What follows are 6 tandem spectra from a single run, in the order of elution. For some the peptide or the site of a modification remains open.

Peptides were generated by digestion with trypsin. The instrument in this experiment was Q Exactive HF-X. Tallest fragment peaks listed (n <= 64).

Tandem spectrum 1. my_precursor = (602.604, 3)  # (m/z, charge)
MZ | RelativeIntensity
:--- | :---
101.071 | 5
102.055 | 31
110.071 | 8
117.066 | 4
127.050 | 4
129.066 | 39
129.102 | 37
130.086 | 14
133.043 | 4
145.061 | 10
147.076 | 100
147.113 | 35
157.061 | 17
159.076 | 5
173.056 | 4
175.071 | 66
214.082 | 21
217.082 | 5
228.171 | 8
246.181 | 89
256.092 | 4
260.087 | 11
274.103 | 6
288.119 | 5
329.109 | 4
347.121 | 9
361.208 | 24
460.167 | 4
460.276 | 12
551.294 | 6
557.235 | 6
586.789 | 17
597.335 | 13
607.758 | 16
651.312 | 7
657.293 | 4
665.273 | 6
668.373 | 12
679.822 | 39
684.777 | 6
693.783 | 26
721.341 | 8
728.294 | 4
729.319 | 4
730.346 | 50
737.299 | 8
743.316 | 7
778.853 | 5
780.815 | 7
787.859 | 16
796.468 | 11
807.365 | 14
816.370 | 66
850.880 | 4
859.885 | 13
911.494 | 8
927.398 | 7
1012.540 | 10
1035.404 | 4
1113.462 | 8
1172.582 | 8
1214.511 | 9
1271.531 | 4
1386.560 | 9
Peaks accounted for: 147.113: y1 +K; 246.181: y2 +V; 361.208: y3 +D; 460.276: y4 +V; 597.335: y5 +H; 668.373: y6 +A; 796.468: y7 +K; 911.494: y8 +D; 1012.540: y9 +T; 1172.582: y10 +C[+57.0215]; 586.789: y10^2; 651.312: y11^2 +E; 679.822: y12^2 +G; 730.346: y13^2 +T; 787.859: y14^2 +D; 816.370: y15^2 +G; 859.885: y16^2 +S; 175.071: b2 +SS; 347.121: b4 +GD; 780.815: b15^2; 129.102: y1-H2O; 130.086: y1-NH3; 228.171: y2-H2O; 721.341: y13-H2O^2; 778.853: y14-H2O^2; 807.365: y15-H2O^2; 850.880: y16-H2O^2; 157.061: b2-H2O; 214.082: b3-H2O; 329.109: b4-H2O; 147.076: a2; 117.066: int. SG-CO; 127.050: int. SG-H2O; 145.061: int. SG; 159.076: int. TG; 173.056: int. GD; 217.082: int. DT; 256.092: int. GDT-H2O; 260.087: int. SGD; 274.103: int. GDT; 288.119: int. TGE; 102.055: immonium E; 110.071: immonium H; 133.043: immonium C(cam)
Ranking: {"SSGDTGEC[+57.0215]TDKAHVDVK": "99%"}
Bonds covered: 16 of 16
Cleavage: one end was not made by the enzyme

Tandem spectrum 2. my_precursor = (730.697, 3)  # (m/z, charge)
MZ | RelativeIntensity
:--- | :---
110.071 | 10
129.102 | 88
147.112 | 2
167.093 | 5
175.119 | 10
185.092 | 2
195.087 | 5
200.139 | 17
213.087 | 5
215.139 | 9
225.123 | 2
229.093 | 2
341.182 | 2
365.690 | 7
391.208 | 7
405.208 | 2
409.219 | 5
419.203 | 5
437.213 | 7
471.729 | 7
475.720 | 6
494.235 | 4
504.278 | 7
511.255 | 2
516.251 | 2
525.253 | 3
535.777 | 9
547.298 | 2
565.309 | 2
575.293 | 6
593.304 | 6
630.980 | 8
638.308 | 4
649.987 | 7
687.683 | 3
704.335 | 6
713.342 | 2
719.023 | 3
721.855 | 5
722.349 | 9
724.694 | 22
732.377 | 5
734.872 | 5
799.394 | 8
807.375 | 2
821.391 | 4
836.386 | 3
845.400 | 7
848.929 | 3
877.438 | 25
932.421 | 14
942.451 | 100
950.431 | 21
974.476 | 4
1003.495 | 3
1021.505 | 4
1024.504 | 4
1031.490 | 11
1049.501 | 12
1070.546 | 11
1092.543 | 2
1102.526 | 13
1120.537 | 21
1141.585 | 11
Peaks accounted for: 175.119: y1 +R; 405.208: y3 +TE; 504.278: y4 +V; 365.690: y6^2 +PE; 845.400: y7 +D; 942.451: y8 +P; 471.729: y8^2; 1070.546: y9 +K; 535.777: y9^2; 1141.585: y10 +A; 734.872: y14^2; 799.394: y15^2 +E; 848.929: y16^2 +V; 877.438: y17^2 +G; 630.980: y18^3 +H; 974.476: y19^2 +G; 649.987: y19^3; 687.683: y20^3 +L; 437.213: b4; 494.235: b5 +G; 593.304: b6 +V; 722.349: b7 +E; 836.386: b9 +GG; 950.431: b10 +N; 475.720: b10^2; 1049.501: b11 +V; 525.253: b11^2; 1120.537: b12 +A; 713.342: y6-NH3; 225.123: b2-H2O; 419.203: b4-H2O; 575.293: b6-H2O; 704.335: b7-H2O; 932.421: b10-H2O; 1031.490: b11-H2O; 516.251: b11-H2O^2; 1102.526: b12-H2O; 721.855: b15-H2O^2; 215.139: a2; 409.219: a4; 565.309: a6; 1021.505: a11; 1092.543: a12; 724.694: precursor-H2O^3; 167.093: int. GH-CO; 185.092: int. PD-CO; 195.087: int. GH; 200.139: int. AK; 213.087: int. PD; 229.093: int. GGN; 341.182: int. KPD; 110.071: immonium H
Ranking: {"ELGHGVEGGNVAKPDPEVTER": "99%"}
Bonds covered: 17 of 20
Cleavage: one end was not made by the enzyme

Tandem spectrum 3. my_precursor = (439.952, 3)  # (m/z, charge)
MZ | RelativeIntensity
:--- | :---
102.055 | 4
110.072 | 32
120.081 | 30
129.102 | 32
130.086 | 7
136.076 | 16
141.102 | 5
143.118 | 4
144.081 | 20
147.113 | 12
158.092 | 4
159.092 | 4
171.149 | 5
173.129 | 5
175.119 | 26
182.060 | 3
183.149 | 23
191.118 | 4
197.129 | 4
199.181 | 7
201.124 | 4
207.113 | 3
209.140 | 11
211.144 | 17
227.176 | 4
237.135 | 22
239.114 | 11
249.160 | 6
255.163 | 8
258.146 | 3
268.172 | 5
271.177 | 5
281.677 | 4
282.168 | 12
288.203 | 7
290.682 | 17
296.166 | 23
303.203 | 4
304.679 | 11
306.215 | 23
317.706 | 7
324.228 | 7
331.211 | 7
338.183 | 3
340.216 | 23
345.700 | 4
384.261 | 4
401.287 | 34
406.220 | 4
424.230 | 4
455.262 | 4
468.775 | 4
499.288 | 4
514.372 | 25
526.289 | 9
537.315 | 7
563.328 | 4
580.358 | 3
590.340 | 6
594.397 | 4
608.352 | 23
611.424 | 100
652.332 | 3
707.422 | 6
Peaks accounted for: 175.119: y1 +R; 288.203: y2 +L; 401.287: y3 +I; 514.372: y4 +I; 611.424: y5 +P; 306.215: y5^2; 239.114: b2 +HT; 424.230: b3 +K[+57.0215]; 537.315: b4 +L; 608.352: b5 +A; 304.679: b5^2; 707.422: b6 +V; 158.092: y1-NH3; 271.177: y2-NH3; 384.261: y3-NH3; 594.397: y5-NH3; 406.220: b3-H2O; 590.340: b5-H2O; 296.166: b5-NH3^2; 345.700: b6-NH3^2; 580.358: a5; 183.149: int. PI-CO; 197.129: int. VP; 199.181: int. II-CO; 211.144: int. PI; 227.176: int. II; 324.228: int. PII; 110.072: immonium H
Ranking: {"HTK[+57.0215]LAVPIILR": "75%"}

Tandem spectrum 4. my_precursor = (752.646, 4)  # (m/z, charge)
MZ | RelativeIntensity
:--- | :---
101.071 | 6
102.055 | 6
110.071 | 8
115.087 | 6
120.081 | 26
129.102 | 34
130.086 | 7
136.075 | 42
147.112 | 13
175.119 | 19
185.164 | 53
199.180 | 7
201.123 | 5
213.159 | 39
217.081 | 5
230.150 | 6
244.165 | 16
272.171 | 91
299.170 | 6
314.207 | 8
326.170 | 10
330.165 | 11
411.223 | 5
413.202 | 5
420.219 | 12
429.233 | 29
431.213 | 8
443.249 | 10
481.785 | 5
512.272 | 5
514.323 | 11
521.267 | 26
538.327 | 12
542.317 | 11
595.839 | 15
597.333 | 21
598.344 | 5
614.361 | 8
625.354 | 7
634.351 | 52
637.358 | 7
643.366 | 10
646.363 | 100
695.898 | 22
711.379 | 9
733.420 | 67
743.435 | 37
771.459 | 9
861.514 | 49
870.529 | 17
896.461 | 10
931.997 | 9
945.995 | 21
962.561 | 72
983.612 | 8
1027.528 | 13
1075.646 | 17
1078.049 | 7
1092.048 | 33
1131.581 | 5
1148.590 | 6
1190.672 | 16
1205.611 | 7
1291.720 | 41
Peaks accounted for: 175.119: y1 +R; 272.171: y2 +P; 597.333: y5 +PLD; 299.170: y5^2; 711.379: y6 +N; 896.461: b15^2; 945.995: b16^2 +V; 1027.528: b17^2 +Y; 1092.048: b18^2 +E; 1148.590: b19^2 +L; 1205.611: b20^2 +N; 199.180: a2; 326.170: int. PLD; 101.071: immonium Q; 102.055: immonium E; 110.071: immonium H; 136.075: immonium Y
Ranking: {"ILQVEREGALHREEMVYELNPLDPR picked at isotope +1": "90%"}
Bonds covered: 8 of 24

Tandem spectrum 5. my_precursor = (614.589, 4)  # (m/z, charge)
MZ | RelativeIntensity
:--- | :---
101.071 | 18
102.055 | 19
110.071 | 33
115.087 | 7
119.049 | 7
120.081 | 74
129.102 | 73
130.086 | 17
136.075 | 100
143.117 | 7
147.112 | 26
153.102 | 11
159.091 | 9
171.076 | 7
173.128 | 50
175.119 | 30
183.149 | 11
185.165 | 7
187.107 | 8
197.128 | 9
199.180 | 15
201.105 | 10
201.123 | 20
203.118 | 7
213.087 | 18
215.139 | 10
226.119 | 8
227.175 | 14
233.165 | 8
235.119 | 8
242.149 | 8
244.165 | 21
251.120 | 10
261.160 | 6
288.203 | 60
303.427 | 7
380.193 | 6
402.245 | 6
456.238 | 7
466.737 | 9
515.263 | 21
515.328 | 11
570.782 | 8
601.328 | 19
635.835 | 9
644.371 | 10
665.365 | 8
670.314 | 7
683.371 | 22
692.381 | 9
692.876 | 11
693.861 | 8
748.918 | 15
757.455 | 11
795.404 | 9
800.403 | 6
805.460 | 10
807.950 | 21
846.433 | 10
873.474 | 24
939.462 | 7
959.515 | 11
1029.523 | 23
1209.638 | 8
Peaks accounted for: 175.119: y1 +R; 288.203: y2 +L; 601.328: y5 +TPD; 795.404: y6 +H[+57.0215]; 466.737: y7^2 +H; 1029.523: y8 +P; 515.263: y8^2; 635.835: y10^2 +IQ; 692.381: y11^2 +L; 748.918: y12^2 +L; 805.460: y13^2 +L; 197.128: b2 +VP; 683.371: b7; 846.433: b8 +Y; 959.515: b9 +L; 570.782: y9-NH3^2; 665.365: b7-H2O; 101.071: immonium Q; 110.071: immonium H; 136.075: immonium Y
Ranking: {"VPLSANTYLLLIQPHH[+57.0215]TPDLR": "85%", "VPLSANTYLLLIQPH[+57.0215]HTPDLR": "5%"}
Same sequence; the site is what is uncertain.
Bonds covered: 12 of 20

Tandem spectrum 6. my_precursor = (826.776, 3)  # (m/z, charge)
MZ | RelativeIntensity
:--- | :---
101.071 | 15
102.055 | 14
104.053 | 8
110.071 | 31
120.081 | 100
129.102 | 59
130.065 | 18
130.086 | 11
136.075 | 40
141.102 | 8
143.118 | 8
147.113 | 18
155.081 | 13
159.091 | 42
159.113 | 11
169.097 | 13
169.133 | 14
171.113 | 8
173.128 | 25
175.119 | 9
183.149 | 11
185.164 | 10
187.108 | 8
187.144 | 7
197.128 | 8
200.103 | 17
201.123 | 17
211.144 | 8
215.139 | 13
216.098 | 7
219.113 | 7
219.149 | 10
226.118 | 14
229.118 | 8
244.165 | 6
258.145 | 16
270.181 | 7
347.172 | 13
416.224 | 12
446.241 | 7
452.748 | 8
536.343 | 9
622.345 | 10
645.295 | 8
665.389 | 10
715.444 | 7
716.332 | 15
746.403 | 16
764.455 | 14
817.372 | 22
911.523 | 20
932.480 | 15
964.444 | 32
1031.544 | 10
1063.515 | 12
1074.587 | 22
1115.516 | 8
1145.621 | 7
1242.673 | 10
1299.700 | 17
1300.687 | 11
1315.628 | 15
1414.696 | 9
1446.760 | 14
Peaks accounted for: 147.113: y1 +K; 187.144: y3^2 +LI; 536.343: y4 +Y; 665.389: y5 +E; 764.455: y6 +V; 911.523: y7 +F; 1074.587: y8 +Y; 1145.621: y9 +A; 1242.673: y10 +P; 1299.700: y11 +G; 1446.760: y12 +F; 215.139: b2 +IT; 746.403: b7; 932.480: b8 +W; 1031.544: b9 +V; 129.102: y1-H2O; 130.086: y1-NH3; 197.128: b2-H2O; 141.102: int. PA-CO; 155.081: int. GP; 169.097: int. PA; 201.123: int. VE-CO; 216.098: int. SQ; 226.118: int. GPA; 229.118: int. VE; 101.071: immonium Q; 102.055: immonium E; 120.081: immonium F; 136.075: immonium Y; 159.091: immonium W
Ranking: {"ITKTSSQWVFGPAYFVEYLIK picked at isotope +1": "99%"}
Bonds covered: 14 of 20